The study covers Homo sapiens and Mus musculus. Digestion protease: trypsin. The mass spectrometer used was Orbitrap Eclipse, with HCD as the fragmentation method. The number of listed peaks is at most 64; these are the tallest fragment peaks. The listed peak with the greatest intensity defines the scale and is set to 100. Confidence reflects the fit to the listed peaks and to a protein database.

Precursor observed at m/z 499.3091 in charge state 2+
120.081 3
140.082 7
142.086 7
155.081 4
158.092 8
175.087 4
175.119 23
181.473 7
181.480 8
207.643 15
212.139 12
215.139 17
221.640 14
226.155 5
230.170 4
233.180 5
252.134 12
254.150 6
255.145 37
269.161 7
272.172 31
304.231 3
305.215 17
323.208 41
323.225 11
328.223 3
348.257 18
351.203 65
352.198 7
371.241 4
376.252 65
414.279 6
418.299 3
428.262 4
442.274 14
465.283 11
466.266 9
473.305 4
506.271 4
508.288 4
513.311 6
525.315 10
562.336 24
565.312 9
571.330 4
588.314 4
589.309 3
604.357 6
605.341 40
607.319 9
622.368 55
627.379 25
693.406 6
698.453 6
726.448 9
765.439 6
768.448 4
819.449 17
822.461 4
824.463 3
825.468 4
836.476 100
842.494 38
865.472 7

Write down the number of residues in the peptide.
Number of residues: 7.

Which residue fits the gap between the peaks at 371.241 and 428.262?
The distance between the peaks is 57.021, which fits the residue mass of glycine (G), 57.021.

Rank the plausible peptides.
[TMTpro]-APPGVPR
Conf.: 99%
Also possible: none

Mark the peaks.
y1+ 175.119
y2+ 272.172
y3+ 371.241
y4+ 428.262
y5+ 525.315
y6+ 622.368
b1+ 376.252
b2+ 473.305
b4+ 627.379
b5+ 726.448
y1-NH3+ 158.092
y2-NH3+ 255.145
y5-NH3+ 508.288
y6-NH3+ 605.341
a1+ 348.257
a5+ 698.453
internal PPG 252.134
internal PGV 254.150
internal PPGV 351.203
tag ion 305.215